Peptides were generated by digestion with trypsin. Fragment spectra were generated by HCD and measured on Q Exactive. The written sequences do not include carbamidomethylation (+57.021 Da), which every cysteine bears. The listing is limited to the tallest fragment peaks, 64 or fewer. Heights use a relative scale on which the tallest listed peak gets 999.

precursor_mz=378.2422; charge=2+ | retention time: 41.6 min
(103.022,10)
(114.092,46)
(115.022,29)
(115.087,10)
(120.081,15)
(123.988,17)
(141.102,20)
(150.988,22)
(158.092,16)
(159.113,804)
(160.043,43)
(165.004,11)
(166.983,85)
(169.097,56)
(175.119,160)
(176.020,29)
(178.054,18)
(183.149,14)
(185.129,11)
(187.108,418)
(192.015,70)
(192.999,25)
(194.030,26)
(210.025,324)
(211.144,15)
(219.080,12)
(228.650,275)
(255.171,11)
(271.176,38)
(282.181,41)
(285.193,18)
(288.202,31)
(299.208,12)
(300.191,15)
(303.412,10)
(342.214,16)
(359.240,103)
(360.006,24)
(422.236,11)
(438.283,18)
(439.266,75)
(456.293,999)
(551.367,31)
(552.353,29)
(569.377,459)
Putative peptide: SVLPALR, 98%
Molecular formula: C34H62N10O9
Calculated mass: 754.4701 Da
Backbone bonds with an ion: 5 of 6
Precursor neutral mass: 754.470 Da
Ions assigned: 158.092 (y1-NH3); 159.113 (a2); 169.097 (b2-H2O); 175.119 (y1); 183.149 (internal LP-CO); 185.129 (internal AL); 187.108 (b2); 211.144 (internal LP); 228.650 (y4^2); 271.176 (y2-NH3); 282.181 (b3-H2O); 285.193 (y5^2); 288.202 (y2); 300.191 (b3); 342.214 (y3-NH3); 359.240 (y3); 438.283 (y4-H2O); 439.266 (y4-NH3); 456.293 (y4); 552.353 (y5-NH3); 569.377 (y5)